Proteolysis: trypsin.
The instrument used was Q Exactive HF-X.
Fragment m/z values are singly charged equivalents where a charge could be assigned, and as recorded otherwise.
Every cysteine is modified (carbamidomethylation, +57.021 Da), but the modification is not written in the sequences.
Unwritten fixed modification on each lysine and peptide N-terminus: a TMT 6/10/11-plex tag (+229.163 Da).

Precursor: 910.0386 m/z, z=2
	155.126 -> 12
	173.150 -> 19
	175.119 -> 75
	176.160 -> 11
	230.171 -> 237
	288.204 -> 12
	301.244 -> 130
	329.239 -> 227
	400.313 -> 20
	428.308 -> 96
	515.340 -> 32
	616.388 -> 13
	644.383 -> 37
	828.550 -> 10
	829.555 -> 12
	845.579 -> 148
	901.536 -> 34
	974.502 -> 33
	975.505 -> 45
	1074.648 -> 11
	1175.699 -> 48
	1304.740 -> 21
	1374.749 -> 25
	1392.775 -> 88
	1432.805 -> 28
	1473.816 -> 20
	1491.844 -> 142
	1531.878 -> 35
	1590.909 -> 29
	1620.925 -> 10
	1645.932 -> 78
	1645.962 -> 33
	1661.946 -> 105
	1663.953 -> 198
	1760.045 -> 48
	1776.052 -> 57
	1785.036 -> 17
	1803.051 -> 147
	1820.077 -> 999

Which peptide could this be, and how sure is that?
  VVSETNDTKVLR (very high)

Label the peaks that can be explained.
175.119 -> y1, 230.171 -> cleaved tag, 288.204 -> y2, 301.244 -> a1, 329.239 -> b1, 400.313 -> a2, 428.308 -> b2, 515.340 -> b3, 616.388 -> a4, 644.383 -> b4, 828.550 -> y5-NH3, 845.579 -> y5, 974.502 -> b7, 1074.648 -> y7, 1175.699 -> y8, 1304.740 -> y9, 1374.749 -> y10-NH3, 1432.805 -> b9, 1473.816 -> y11-NH3, 1531.878 -> b10